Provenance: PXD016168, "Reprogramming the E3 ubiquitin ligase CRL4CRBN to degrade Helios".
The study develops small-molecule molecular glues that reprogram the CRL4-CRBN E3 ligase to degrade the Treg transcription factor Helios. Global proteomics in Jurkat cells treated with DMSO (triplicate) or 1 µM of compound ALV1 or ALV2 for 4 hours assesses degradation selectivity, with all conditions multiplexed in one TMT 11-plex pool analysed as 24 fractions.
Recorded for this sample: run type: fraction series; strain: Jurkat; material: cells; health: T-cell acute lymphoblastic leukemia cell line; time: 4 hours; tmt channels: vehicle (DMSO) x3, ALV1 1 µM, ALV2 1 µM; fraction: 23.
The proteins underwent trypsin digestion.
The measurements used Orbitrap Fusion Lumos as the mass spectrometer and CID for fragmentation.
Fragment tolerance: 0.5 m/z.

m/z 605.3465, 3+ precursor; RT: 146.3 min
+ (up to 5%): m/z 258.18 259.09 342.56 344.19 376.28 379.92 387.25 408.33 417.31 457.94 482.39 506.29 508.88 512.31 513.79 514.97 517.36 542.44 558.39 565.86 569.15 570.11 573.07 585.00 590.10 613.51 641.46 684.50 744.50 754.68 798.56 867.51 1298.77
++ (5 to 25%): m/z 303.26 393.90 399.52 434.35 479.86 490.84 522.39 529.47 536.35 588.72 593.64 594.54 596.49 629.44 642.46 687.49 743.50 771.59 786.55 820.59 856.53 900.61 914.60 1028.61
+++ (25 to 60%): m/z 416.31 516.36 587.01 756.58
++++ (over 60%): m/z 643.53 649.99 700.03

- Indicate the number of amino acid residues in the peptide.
  Number of residues: 13.

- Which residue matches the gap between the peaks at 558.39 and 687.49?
  Difference 129.10, in line with glutamate (E) (residue mass 129.04).

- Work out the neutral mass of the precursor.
  1813.018 Da, from (m/z − 1.00728) × 3.

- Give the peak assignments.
  303.26 [y2 +QR]; 416.31 [y3 +L]; 529.47 [y4 +L]; 642.46 [y5 +L]; 771.59 [y6 +E]; 900.61 [y7 +E]; 1028.61 [y8 +Q]; 514.97 [y8^2+]; 558.39 [b3 +(+229.16)-SIQ]; 687.49 [b4 +E]; 786.55 [b5 +V]; 393.90 [b5^2+]; 914.60 [b6 +Q]; 457.94 [b6^2+]; 522.39 [b7^2+ +E]; 587.01 [b8^2+ +E]; 643.53 [b9^2+ +L]; 700.03 [b10^2+ +L]; 756.58 [b11^2+ +L]; 820.59 [b12^2+ +Q]; 417.31 [y3 iso1]

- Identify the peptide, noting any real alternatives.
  {"(+229.16)-SIQEVQEELLLQR": 0.99}

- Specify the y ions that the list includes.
  y2, y3, y4, y5, y6, y7 and y8.

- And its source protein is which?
  Centrosomal protein of 295 kDa (CEP295, Q9C0D2), residues 1521 to 1533.

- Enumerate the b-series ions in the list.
  b3, b4, b5, b6, b7, b8, b9, b10, b11 and b12.

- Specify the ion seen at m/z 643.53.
  The ion at m/z 643.53 is b9^2+, corresponding to the first 9 residues (SIQEVQEEL), charge 2+.